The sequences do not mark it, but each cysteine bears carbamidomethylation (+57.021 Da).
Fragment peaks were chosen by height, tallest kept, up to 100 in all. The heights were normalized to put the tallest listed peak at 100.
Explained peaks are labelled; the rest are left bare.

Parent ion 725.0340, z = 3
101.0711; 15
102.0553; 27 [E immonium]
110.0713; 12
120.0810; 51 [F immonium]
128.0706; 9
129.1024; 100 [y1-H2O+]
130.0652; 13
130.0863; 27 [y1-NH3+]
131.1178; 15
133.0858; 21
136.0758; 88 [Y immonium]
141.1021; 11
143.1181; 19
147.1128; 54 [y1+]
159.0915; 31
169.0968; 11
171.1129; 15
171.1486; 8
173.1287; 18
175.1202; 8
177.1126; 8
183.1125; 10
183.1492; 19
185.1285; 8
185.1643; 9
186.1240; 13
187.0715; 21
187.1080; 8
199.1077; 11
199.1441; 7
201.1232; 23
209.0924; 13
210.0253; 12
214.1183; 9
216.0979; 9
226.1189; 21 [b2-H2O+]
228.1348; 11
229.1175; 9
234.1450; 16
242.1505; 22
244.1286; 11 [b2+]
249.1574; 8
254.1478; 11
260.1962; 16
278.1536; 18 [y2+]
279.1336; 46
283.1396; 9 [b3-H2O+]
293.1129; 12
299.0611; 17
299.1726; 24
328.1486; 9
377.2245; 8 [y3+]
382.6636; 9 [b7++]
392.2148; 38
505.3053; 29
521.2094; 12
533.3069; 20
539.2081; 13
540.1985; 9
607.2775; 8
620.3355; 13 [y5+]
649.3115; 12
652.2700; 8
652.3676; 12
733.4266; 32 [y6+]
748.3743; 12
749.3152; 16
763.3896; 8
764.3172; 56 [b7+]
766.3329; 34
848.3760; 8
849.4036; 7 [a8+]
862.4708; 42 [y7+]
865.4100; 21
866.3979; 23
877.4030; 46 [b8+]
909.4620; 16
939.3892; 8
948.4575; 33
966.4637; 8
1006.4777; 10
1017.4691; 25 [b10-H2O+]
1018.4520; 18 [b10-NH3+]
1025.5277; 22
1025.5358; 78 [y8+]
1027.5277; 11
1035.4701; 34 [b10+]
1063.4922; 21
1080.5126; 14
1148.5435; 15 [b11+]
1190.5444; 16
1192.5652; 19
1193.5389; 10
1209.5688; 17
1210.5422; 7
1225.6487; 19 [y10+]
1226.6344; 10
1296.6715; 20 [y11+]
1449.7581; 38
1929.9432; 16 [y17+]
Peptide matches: {"DKGSNFDIASIYELDKVMK": "firm"}
Chemical formula: C96H153N23O32S
Calculated mass: 2172.0773 Da
Error: +1.3 ppm
Intensity explained: 43%

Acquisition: Enzymatic digestion was performed using trypsin. Fragment m/z values are singly charged equivalents where a charge could be assigned, and as recorded otherwise.